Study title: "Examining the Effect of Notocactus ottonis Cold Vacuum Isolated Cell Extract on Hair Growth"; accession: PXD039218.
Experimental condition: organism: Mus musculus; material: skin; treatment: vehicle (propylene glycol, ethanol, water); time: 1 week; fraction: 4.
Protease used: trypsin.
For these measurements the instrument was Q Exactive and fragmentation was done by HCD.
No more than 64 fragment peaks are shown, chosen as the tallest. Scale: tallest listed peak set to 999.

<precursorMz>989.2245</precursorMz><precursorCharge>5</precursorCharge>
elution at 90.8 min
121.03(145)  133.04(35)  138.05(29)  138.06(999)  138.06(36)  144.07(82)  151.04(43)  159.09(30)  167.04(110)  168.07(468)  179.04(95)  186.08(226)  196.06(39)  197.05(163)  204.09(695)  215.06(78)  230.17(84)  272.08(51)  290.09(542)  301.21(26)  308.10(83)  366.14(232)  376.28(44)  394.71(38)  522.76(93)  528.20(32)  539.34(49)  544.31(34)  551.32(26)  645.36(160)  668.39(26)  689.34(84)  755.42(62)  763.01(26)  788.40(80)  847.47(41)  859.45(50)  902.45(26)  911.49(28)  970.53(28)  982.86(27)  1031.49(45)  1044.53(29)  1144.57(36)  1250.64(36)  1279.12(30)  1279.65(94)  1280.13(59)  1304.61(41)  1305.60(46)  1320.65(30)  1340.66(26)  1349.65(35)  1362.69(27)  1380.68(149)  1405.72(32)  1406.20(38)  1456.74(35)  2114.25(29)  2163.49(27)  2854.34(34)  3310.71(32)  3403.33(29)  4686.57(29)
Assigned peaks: none
Rank 1: unknown
Neutral mass: 4941.086 Da